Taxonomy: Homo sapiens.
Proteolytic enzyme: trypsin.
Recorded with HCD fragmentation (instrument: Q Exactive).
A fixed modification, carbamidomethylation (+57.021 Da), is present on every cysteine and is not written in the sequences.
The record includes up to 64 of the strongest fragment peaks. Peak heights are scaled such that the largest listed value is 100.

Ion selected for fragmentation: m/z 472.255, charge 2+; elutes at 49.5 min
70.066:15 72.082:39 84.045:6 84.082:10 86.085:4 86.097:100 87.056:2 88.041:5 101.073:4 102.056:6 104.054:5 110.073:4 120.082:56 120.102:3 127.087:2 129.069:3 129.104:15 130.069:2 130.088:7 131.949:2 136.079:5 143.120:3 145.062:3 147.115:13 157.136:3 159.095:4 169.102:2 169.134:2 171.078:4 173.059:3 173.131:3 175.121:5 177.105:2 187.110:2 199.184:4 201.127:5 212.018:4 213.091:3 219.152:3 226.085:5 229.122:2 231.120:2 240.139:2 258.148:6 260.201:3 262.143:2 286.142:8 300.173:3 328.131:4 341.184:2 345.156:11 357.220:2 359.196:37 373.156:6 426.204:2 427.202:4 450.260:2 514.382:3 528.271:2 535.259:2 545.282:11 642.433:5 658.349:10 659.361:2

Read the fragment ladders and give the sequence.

Neutral mass 942.495 Da (precursor m/z 472.255, 2+).

y series from the C-terminal end, starting value H2O + H+ (19.018):
y1 147.115: +128.097 = K
y2 262.143: +115.028 = D
y3 359.196: +97.053 = P
y4 545.282: +186.086 = W
y5 658.349: +113.067 = L/I
From the final y ion to the full peptide (MH+): 285.15 = tentatively E + R, or V + W, order unknown

Reading the b ions from the N-terminus, with a proton (1.007) as the start:
b2 173.059: +172.052 = tentatively D + G, order unknown
b3 286.142: +113.083 = L/I

Sequence with mass gaps: {172.052}LLWPDK. Leu and Ile weigh the same, so both are written L.

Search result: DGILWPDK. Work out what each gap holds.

Gap 172.052 -> DG (172.048)
Whole peptide: calculated 942.481 Da, measured 942.495.

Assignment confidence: 99%
Fragment ions: {"70.066": "Imm-P", "84.082": "Imm-K-NH3", "86.097": "Imm-L/I", "88.041": "a1", "129.104": "y1-H2O", "130.088": "y1-NH3", "145.062": "a2", "147.115": "y1", "159.095": "Imm-W", "173.059": "b2", "213.091": "int(PD)", "258.148": "a3", "262.143": "y2", "286.142": "b3", "300.173": "int(LW)", "341.184": "y3-H2O", "359.196": "y3", "545.282": "y4", "658.349": "y5"}